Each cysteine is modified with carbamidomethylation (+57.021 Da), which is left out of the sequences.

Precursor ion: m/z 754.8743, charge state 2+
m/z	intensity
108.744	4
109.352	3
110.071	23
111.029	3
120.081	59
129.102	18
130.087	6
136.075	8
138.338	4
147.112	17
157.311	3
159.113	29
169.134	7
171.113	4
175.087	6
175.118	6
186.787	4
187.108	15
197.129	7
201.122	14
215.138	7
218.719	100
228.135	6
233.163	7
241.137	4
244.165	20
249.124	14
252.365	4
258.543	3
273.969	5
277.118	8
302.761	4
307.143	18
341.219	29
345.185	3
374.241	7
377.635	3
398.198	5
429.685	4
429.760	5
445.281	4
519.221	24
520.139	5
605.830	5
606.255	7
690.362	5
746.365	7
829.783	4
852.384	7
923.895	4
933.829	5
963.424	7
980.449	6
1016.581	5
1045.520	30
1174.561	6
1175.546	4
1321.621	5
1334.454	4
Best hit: LTNSLQVFSPDCK
Estimated confidence: 99%
Other candidates: none close
Calculated mass: 1507.7341 Da
Error: -0.0 ppm
Intensity explained: 35%
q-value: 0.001
Protein match: RE39339p (Pdpr, Q8MQN6)
Neutral mass: 1507.734 Da
Order taken from the database: L1-T2, N3-L5, V7-F8, P10-D11
Interpreted peaks:
- immonium F, 120.081
- y1-H2O, 129.102
- y1-NH3, 130.087
- y1, 147.112
- b2-H2O, 197.129
- b2, 215.138
- y2, 307.143
- internal LQV, 341.219
- b4-H2O, 398.198
- y4, 519.221
- y5, 606.255
- precursor-NH3++, 746.365
- y7, 852.384
- y8-NH3, 963.424
- y8, 980.449
Probable second peptide in the scan: SVFEGELNEENLK, charge 2, m/z 754.37; its peaks: b2 187.108, y3 374.241, y9 1045.520, y10 1174.561, y11 1321.621

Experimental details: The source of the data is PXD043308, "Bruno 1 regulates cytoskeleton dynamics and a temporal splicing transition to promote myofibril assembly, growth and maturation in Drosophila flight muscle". Sample source (organism): Drosophila melanogaster. Sample conditions: material: flight muscle. enzyme=trypsin. Fragmentation by HCD; spectra measured on Q Exactive HF.